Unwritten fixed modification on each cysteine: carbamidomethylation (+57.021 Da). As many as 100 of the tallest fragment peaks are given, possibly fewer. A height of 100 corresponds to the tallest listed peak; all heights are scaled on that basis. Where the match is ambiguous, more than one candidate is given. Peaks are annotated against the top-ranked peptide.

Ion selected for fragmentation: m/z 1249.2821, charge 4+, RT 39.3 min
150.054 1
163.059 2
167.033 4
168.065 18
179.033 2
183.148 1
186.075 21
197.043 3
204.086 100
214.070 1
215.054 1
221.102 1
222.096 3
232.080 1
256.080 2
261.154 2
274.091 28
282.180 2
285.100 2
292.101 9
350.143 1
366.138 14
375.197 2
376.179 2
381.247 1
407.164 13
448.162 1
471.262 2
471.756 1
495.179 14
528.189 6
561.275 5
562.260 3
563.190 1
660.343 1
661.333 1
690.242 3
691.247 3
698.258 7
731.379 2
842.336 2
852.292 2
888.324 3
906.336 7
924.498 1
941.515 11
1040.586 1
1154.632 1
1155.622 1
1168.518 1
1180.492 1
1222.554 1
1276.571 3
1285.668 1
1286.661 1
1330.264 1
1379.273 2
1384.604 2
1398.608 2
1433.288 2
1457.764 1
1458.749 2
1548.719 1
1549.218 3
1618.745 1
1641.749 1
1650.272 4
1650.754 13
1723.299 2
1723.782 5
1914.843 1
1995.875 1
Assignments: no assignments
Leading candidate: no confident match
Precursor neutral mass: 4993.099 Da

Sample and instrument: Cleavage enzyme: trypsin. Precursors were fragmented using HCD.